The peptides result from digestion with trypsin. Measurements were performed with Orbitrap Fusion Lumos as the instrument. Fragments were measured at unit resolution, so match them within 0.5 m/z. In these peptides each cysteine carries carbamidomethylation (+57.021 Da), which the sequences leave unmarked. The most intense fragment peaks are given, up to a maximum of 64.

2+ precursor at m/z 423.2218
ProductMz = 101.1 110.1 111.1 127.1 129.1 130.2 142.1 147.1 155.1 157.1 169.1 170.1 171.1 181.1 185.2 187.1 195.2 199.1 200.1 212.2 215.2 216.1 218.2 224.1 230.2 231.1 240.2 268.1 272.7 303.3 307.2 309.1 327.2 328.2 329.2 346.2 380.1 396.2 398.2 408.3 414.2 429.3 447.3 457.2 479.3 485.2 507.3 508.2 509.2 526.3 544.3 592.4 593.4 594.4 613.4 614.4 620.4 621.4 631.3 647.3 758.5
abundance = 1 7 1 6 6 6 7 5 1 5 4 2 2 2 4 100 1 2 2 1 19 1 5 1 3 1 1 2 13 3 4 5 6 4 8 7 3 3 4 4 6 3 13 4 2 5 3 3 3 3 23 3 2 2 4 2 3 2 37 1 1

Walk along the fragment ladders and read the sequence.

The precursor, m/z 423.2218 with charge state 2+, has neutral mass 844.429 Da.

y series | from C-terminus | start H2O + H+ (19.018):
y1 147.1: +128.1 = K/Q
y2 218.2: +71.1 = A
y3 346.2: +128.0 = K/Q
y4 447.3: +101.1 = T
y5 544.3: +97.0 = P
y6 631.3: +87.0 = S
From the last y ion up to MH+: 214.1 = tentatively D + V, or L/I + T, order unknown

Together the steps give [214.1 Da]SPT(K/Q)A(K/Q), with each open stretch written as its mass.

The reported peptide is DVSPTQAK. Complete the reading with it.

- DV: calculated 214.095, observed 214.1
Whole peptide: calculated 844.429 Da, measured 844.429.

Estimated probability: 99%
Peaks accounted for:
a2	187.1
y6	631.3
y5	544.3
b2	215.2
y4	447.3
y5 2+	272.7
y3-NH3	329.2
y3	346.2
y1-H2O	129.1
y1	147.1
y2	218.2
y6-H2O	613.4
y5-H2O	526.3
y4-H2O	429.3